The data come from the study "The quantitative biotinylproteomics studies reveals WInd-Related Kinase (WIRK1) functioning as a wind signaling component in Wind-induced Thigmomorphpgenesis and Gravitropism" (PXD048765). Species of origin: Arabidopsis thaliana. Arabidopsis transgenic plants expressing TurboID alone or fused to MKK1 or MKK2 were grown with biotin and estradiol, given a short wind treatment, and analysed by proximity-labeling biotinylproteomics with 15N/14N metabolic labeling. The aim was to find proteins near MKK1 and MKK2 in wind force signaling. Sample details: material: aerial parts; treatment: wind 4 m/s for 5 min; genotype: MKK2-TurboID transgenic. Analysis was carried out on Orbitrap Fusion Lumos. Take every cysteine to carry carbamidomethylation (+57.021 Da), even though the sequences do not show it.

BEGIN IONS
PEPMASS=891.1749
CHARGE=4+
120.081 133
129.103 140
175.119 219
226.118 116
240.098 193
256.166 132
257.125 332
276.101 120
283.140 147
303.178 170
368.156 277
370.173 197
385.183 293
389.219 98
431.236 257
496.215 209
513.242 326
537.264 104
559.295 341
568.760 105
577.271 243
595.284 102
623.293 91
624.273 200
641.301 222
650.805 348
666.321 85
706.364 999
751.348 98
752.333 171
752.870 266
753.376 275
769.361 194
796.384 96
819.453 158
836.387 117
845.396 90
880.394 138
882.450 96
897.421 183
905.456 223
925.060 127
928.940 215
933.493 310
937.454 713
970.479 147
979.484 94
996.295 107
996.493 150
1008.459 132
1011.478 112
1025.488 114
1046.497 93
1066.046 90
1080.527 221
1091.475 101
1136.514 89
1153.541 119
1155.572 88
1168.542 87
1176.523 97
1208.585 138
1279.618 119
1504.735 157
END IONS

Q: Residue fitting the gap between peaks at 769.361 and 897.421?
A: gap=128.060; residue=glutamine (Q); residue mass=128.059

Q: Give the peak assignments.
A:
175.119: y1 +R
303.178: y2 +Q
431.236: y3 +Q
559.295: y4 +Q
706.364: y5 +F
819.453: y6 +I
933.493: y7 +N
1080.527: y8 +M[+15.9949]
1208.585: y9 +Q
1279.618: y10 +A
1504.735: y12 +PQ
752.870: y12(2+)
796.384: y13(2+) +S
937.454: y16(2+) +PGQ
257.125: b2 +QQ
385.183: b3 +Q
513.242: b4 +Q
641.301: b5 +Q
769.361: b6 +Q
897.421: b7 +Q
1153.541: b9 +QQ
905.456: y16-CH4SO(2+)
928.940: y16-NH3(2+)
240.098: b2-NH3
368.156: b3-NH3
496.215: b4-NH3
623.293: b5-H2O
624.273: b5-NH3
751.348: b6-H2O
752.333: b6-NH3
880.394: b7-NH3
1008.459: b8-NH3
1136.514: b9-NH3
226.118: int PQ
276.101: int QM[+15.9949]
283.140: int PGQ
370.173: int PGQS
389.219: int QFL
595.284: int PGQSPQ
120.081: immonium F
753.376: y12(2+) isotope

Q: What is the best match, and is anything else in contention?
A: QQQQQQQQQFLQM[+15.9949]PGQSPQAQM[+15.9949]NIFQQQR [confident, 99%]

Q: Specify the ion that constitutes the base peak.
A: m/z: 706.364 | Ion: y5 | Description: the last 5 residues (FQQQR), charge 1+